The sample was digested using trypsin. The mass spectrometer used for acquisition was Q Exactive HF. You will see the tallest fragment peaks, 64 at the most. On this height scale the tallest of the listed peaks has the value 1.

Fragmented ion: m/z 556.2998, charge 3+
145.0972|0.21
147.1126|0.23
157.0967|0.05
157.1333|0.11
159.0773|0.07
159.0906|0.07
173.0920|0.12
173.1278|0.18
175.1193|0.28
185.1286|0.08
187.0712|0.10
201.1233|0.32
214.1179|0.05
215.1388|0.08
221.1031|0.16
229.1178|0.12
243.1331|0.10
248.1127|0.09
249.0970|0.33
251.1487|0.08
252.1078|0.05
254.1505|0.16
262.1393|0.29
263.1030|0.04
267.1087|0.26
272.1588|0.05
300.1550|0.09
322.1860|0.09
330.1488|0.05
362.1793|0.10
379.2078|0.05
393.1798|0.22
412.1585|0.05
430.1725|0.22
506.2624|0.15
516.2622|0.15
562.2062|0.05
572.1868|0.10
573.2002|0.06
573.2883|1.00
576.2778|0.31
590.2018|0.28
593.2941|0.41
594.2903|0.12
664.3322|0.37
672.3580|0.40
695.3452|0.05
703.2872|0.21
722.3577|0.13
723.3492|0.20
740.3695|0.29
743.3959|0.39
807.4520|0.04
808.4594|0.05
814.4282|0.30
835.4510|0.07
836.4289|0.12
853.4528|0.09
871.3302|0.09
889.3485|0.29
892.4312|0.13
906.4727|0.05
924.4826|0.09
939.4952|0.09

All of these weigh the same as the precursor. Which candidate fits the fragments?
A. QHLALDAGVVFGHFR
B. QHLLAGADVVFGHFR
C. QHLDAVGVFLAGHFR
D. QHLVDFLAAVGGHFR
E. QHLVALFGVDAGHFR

QHLVDFLAAVGGHFR, labeled D. Looking at matched b and y ions, we get 4 for A, 4 for B, 5 for C, 12 for D and 4 for E.

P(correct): 0.99
Identified fragments:
| m/z | ion |
|---|---|
| 573.2883 | y5 |
| 593.2941 | b5 |
| 672.3580 | y6 |
| 743.3959 | y7 |
| 249.0970 | b2-NH3 |
| 576.2778 | b5-NH3 |
| 814.4282 | y8 |
| 740.3695 | b6 |
| 175.1193 | y1 |
| 723.3492 | b6-NH3 |
| 516.2622 | y4 |
| 722.3577 | b6-H2O |
| 836.4289 | b7-NH3 |
| 157.1333 | internal-LA-CO |
| 362.1793 | b3-NH3 |
| 924.4826 | b8 |
| 322.1860 | y2 |
| 853.4528 | b7 |
| 248.1127 | b2-H2O |
| 185.1286 | internal-LA |
| 251.1487 | internal-HL |
| 835.4510 | b7-H2O |
| 214.1179 | internal-VGG |
| 157.0967 | internal-VG |
| 252.1078 | internal-GGH |
| 379.2078 | b3 |
| 906.4727 | b8-H2O |
| 263.1030 | internal-DF |